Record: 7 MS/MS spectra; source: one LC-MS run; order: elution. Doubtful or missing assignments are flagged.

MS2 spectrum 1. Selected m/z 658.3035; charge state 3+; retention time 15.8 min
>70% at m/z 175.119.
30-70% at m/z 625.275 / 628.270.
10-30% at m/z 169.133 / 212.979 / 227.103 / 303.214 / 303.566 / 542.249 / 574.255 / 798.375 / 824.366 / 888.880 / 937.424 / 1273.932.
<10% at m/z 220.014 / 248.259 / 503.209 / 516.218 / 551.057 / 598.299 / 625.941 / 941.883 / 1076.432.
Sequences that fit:
1) VPESTKAEM[+15.9949]DAAVSSC[+47.9847]KR: 40%
What each peak is: 175.119 is y1; 625.275 is y17^3; 628.270 is y5; 303.214 is y2; 888.880 is y16^2; 824.366 is y15^2; 798.375 is y7; 169.133 is a2; 937.424 is y17^2; 227.103 is int PE

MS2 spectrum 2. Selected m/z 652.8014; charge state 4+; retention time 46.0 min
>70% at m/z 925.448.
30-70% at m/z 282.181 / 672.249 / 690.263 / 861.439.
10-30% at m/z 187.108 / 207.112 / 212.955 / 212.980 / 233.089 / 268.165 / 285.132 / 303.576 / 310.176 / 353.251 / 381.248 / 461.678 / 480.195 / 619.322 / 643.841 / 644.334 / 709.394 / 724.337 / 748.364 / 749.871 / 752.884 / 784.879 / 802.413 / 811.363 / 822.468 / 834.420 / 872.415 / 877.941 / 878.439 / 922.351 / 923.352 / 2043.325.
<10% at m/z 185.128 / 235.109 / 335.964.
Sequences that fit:
1) HFGC[+71.0371]SSYSVANNEKEIM[+15.9949]AEIYK with an M+1 precursor: 90%
What each peak is: 672.249 is b6-H2O; 690.263 is b6; 784.879 is y13^2; 878.439 is y15^2 M+1; 923.352 is b8-H2O M+1; 877.941 is y15^2; 752.884 is y13-CH4SO^2; 802.413 is y14-CH4SO^2; 461.678 is b8-H2O^2; 922.351 is b8-H2O; 310.176 is y2; 285.132 is b2; 834.420 is y14^2

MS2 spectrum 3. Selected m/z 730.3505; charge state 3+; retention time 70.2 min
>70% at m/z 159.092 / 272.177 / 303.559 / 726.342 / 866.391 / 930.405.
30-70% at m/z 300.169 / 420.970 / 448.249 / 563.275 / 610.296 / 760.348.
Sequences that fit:
1) SNGWILPTVYQGM[+15.9949]YN[+0.9840]ATTR: 60%
What each peak is: 930.405 is y8; 272.177 is int WI-CO; 159.092 is imm. W; 726.342 is y6; 563.275 is y5; 448.249 is y4; 300.169 is int WI

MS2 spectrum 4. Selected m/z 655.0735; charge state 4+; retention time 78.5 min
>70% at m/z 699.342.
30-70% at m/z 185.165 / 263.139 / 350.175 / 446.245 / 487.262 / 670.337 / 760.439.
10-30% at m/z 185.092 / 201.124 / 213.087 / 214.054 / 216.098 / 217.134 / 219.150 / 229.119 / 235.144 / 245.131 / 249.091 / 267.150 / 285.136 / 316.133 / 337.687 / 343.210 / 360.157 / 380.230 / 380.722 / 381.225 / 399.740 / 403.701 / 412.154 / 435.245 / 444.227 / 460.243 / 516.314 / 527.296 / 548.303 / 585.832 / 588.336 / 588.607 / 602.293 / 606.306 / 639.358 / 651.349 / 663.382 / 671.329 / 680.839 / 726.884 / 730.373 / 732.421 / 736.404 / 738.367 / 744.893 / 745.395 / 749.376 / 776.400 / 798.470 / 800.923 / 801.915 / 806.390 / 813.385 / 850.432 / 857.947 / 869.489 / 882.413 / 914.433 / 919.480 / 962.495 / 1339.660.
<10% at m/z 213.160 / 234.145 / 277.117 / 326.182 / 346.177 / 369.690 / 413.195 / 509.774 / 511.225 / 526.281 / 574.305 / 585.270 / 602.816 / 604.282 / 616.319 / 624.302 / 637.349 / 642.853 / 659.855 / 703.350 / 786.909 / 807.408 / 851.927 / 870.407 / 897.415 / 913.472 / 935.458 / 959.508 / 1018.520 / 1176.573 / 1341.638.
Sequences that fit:
1) FFKPAM[+15.9949]PFDLMVYVTNPDGSPAR with an M+1 precursor: 90%
What each peak is: 699.342 is y7; 487.262 is y5; 350.175 is y7^2; 914.433 is y9; 267.150 is a2; 738.367 is b6; 360.157 is int PFD; 602.293 is y6; 813.385 is y8; 671.329 is b11^2; 316.133 is int PAM[+15.9949]; 444.227 is int KPAM[+15.9949]; 343.210 is y3; 326.182 is y3-NH3; 1176.573 is y11; 604.282 is int PFDLM; 1341.638 is b11; 703.350 is int PFDLMV; 897.415 is y9-NH3; 585.270 is y6-NH3; 851.927 is b14^2; 369.690 is b6^2; 574.305 is b5-NH3

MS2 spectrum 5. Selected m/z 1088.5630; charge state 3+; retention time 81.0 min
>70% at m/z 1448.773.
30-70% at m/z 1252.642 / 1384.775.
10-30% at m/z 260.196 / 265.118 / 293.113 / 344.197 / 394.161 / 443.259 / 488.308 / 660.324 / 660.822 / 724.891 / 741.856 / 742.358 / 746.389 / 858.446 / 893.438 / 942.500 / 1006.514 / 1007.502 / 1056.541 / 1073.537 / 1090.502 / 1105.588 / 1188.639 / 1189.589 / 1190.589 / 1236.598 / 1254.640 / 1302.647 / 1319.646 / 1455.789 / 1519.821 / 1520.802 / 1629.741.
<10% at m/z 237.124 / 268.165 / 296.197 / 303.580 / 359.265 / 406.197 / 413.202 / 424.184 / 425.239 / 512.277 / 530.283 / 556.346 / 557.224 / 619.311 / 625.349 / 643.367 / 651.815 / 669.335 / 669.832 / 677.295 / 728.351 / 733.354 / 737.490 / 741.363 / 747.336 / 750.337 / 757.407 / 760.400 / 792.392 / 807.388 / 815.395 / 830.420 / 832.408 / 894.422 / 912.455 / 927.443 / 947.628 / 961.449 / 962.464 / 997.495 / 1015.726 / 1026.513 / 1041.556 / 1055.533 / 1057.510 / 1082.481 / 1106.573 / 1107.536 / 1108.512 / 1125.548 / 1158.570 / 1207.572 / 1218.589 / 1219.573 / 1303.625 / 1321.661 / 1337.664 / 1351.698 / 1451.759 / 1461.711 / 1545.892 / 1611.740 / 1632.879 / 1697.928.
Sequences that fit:
1) IVTESLNTSQYTYEIAPVFVLM[+15.9949]EEEVLK with an M+2 precursor: 99%
What each peak is: 1448.773 is y12; 1384.775 is y12-CH4SO; 1252.642 is y10; 293.113 is int YE; 1006.514 is y8; 724.891 is y12^2; 344.197 is int PVF; 1519.821 is y13; 1105.588 is y9; 893.438 is y7; 1319.646 is b12-H2O; 1073.537 is b10; 1056.541 is b10-NH3; 746.389 is y6; 265.118 is int YT; 394.161 is int TYE; 1236.598 is b11; 488.308 is y4; 858.446 is b8; 260.196 is y2; 1629.741 is b14; 643.367 is b6; 1219.573 is b11-NH3; 1611.740 is b14-H2O; 512.277 is b5-H2O; 237.124 is int YT-CO; 760.400 is y13^2; 359.265 is y3; 1337.664 is b12; 757.407 is b7; 406.197 is int YEI; 1055.533 is b10-H2O; 1351.698 is y11; 1697.928 is y15-CH4SO; 1218.589 is b11-H2O; 530.283 is b5; 556.346 is int PVFVL; 296.197 is b3-H2O; 425.239 is b4-H2O; 1632.879 is y14; 557.224 is int YTYE; 625.349 is b6-H2O; 268.165 is int APV

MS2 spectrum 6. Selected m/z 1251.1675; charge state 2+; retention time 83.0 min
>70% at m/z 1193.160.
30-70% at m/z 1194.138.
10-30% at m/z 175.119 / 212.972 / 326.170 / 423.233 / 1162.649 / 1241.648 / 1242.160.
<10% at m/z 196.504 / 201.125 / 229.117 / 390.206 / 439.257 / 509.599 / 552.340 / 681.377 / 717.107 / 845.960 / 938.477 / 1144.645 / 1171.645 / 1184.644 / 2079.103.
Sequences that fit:
1) DPLLLEEQLTADEILIRDTFR with an M+1 precursor: 99%
What each peak is: 1193.160 is y20^2; 1242.160 is precursor-NH3^2; 1162.649 is y9; 423.233 is y3; 1241.648 is precursor-H2O^2; 326.170 is b3; 175.119 is y1; 1144.645 is y19^2; 938.477 is b8; 681.377 is b6; 552.340 is b5; 1184.644 is y20-NH3^2; 845.960 is y14^2; 439.257 is b4

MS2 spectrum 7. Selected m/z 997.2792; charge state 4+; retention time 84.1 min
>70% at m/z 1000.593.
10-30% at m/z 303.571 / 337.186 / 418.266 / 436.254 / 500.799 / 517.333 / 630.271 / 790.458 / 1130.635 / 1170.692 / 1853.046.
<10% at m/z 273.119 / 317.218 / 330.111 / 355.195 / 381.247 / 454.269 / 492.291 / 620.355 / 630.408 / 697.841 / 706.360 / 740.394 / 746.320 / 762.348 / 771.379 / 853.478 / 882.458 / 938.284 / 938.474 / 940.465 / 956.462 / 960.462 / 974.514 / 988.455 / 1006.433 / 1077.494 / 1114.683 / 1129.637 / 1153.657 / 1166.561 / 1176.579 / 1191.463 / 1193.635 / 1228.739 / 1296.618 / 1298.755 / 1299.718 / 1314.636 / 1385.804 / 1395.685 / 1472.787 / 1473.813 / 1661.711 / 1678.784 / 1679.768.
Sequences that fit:
1) SAQDDIFTQAVNM[+15.9949]AGLPAVSVPVALSSQGLPIGLQFIGR with an M+2 precursor: 85%
What each peak is: 1000.593 is y9; 790.458 is y7; 1853.046 is y18; 1170.692 is y11; 500.799 is y9^2; 630.271 is b6; 492.291 is y4; 1077.494 is b10; 381.247 is int LPAV; 1385.804 is y13; 1678.784 is b16; 988.455 is b9-H2O; 355.195 is int PAVS; 620.355 is y5; 1298.755 is y12; 1153.657 is y23^2; 454.269 is int PAVSV; 273.119 is int SQG; 1006.433 is b9

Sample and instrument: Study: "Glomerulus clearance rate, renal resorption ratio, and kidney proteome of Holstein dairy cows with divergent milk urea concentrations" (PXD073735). The material is from Bos taurus. Cleaved with trypsin. The instrument in this experiment was Q Exactive HF.